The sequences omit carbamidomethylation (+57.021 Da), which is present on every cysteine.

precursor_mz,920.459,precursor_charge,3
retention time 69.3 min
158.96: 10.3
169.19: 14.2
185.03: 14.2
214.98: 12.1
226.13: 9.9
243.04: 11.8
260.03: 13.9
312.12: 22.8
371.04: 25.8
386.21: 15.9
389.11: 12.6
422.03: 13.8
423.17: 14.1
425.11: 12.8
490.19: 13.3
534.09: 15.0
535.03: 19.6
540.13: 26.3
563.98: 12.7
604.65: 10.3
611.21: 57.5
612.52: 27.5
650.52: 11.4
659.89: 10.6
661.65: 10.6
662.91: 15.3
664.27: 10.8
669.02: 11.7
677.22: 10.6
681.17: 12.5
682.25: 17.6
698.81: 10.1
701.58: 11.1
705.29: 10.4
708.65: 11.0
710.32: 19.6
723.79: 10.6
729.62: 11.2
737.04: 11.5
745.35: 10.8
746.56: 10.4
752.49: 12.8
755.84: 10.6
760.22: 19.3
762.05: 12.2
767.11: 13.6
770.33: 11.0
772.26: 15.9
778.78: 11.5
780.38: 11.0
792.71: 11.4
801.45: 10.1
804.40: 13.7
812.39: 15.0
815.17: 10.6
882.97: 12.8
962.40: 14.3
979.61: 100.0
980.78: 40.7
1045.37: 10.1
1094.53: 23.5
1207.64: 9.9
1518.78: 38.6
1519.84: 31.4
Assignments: 243.04 -> b2-H2O, 371.04 -> b3-H2O, 386.21 -> y3, 389.11 -> b3, 534.09 -> b4-H2O, 611.21 -> y5, 681.17 -> b5-H2O, 710.32 -> y6, 760.22 -> y14(2+), 812.39 -> b6, 979.61 -> y9, 980.78 -> y9 isotope, 1094.53 -> y10, 1207.64 -> y11, 1518.78 -> y14, 1519.84 -> y14 isotope
Match: EMQYM(ox)IAVMQPVDIDPATVPKPNR, confident
Calculated mass: 2758.3492 Da
Intensity explained: 42%
Observed mass: 2758.355 Da
Stretches of unproven order: E1-Q3, Y4-I6, A7-Q10, P11-D13, P16-T18, P20-K21, P22-R24

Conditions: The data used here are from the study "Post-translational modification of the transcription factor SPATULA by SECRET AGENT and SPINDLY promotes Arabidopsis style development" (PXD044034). Sample from Arabidopsis thaliana. Recorded for this sample: material: inflorescence. The digestion used trypsin. Measured on Orbitrap Fusion (HCD). Fragments were measured at unit resolution, so match them within 0.5 m/z.